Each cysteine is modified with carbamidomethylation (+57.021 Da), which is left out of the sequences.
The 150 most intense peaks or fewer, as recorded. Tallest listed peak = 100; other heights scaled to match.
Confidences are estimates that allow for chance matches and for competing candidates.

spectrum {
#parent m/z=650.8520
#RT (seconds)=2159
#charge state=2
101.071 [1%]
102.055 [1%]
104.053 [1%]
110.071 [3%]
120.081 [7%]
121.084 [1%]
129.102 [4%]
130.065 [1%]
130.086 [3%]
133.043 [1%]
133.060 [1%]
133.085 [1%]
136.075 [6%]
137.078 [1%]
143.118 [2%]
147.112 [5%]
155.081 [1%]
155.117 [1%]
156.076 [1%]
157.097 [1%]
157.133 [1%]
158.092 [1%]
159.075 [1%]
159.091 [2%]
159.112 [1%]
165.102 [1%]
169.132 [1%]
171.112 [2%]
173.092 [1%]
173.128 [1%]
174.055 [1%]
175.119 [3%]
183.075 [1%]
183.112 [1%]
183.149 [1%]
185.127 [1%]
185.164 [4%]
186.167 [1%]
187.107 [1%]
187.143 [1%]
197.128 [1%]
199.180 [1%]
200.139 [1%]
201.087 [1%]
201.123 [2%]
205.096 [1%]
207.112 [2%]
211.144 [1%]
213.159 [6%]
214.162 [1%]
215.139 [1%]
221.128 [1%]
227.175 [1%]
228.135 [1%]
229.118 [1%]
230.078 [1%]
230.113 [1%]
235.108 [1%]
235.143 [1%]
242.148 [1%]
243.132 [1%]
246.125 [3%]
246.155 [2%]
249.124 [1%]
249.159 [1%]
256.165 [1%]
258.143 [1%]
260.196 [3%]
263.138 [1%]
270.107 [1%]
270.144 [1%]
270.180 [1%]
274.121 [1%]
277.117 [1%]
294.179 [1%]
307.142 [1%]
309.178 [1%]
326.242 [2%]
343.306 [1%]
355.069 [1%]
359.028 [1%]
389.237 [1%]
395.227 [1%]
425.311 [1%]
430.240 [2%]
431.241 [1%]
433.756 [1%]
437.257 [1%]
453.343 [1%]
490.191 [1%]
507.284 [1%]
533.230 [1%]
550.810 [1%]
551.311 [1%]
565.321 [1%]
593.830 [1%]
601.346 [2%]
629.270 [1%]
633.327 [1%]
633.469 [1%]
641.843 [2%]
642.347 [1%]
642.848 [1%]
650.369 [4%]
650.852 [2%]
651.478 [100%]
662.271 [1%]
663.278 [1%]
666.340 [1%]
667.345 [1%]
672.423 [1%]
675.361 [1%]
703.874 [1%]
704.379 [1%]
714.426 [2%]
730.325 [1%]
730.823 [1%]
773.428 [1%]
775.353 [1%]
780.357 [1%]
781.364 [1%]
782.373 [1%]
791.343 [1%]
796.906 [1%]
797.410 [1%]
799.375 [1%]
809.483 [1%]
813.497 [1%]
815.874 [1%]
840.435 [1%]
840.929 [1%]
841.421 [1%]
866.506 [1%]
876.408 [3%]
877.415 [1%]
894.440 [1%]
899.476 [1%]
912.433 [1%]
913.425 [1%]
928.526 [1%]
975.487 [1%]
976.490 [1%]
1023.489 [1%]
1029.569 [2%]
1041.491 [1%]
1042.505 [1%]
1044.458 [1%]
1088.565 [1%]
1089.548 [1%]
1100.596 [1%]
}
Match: EASFGHGLLEIK
Confidence in the match: 90%
Mods: none; Formula: C59H93N15O18; Error: +5.5 ppm; Intensity explained: 17%; Bond coverage: 9 of 11; Precursor neutral mass: 1299.689 Da; Residues the ladder does not order: E1-A2, G7-L8
Assignments: a(1) (102.06), immonium H (110.07), immonium F (120.08), immonium F 13C (121.08), y(1)-18 (129.10), y(1)-17 (130.09), y(1) (147.11), a(2) (173.09), b(2)-18 (183.08), b(2) (201.09), y(2) (260.20), b(3)-18 (270.11), y(3) (389.24), y(8)^2 (433.76), y(9)^2 (507.28), y(10)^2 (550.81), y(10)^2 13C (551.31), b(6) (629.27), p-18^2 (641.84), p-18^2 13C (642.35), p-18^2 13C2 (642.85), y(6) (672.42), b(8)-18 (781.36), b(8)-18 13C (782.37), b(8) (799.38), y(7) (809.48), y(8) (866.51), b(9)-18 (894.44), b(10)-18 (1023.49), b(10) (1041.49), y(10) (1100.60)

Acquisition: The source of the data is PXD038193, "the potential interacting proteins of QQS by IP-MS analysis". The sample under study is from Arabidopsis thaliana. Conditions of this sample: material: anthers; time: flower stage 12-15; genotype: wild type; extract: anti-FLAG immunoprecipitation. The enzyme used for digestion was trypsin. Fragmentation by HCD; spectra measured on LTQ.